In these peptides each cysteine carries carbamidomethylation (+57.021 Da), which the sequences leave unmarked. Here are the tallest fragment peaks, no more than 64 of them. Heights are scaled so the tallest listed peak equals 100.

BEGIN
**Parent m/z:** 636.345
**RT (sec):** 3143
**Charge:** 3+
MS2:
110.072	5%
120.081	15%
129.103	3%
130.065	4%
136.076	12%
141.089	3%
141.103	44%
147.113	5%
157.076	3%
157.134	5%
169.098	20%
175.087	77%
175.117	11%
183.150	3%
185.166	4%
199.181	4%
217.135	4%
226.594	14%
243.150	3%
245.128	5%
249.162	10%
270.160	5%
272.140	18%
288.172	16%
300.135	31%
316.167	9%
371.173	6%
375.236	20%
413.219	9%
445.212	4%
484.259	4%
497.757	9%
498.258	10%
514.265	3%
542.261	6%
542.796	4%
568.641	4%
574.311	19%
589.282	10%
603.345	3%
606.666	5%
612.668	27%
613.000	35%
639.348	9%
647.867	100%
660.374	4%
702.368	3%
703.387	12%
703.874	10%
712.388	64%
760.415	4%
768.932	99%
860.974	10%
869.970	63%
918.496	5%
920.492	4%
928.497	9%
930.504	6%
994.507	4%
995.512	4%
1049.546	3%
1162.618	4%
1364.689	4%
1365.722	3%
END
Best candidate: APW(+15.99)LEPLRGPNGLDLSR
Reliability: fairly high, 90%
Mods: oxidation on W3
Theoretical neutral mass: 1906.0061 Da
Share of listed intensity explained: 68%
Bond coverage: 10 of 16
Source protein: Photosystem II CP43 reaction center protein (psbC, P56778)
Residues: 363-379
Neutral mass: 1906.013 Da
Order not fixed by the main ion series: P6-L7, G9-N11, L13-D14, L15-R17
Identified fragments:
ion	m/z
y12++	647.867
y14++	768.932
y13++	712.388
y15++	869.970
a2	141.103
y16+++ M+1	613.000
int. PW(+15.99)	300.135
y16+++	612.668
y3	375.236
b2	169.098
int. PW(+15.99)-CO	272.140
int. W(+15.99)L-CO	288.172
y13-H2O++	703.387
y13-NH3++	703.874
int. PW(+15.99)L	413.219
y9	928.497
int. W(+15.99)L	316.167
y12-NH3++	639.348
int. PW(+15.99)LE	542.261
b3	371.173
y16++	918.496
y2-NH3	245.128
y14-NH3++	760.415
b4	484.259
int. W(+15.99)LE	445.212
y10++	542.796
y6	660.374
y5	603.345

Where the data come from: Sample from Arabidopsis thaliana. The study asks how state transitions affect thylakoid protein turnover in Arabidopsis. In vivo 15N labelling was used to measure turnover rates in wild type Col-0 and in stn7-1 and tap38-1 knockout mutants, which are locked in State I and State II respectively. Only two wild-type runs, at labelling time points T0 and T1, are present here. Digestion of the proteins employed trypsin. These are HCD spectra acquired on Orbitrap Exploris 240.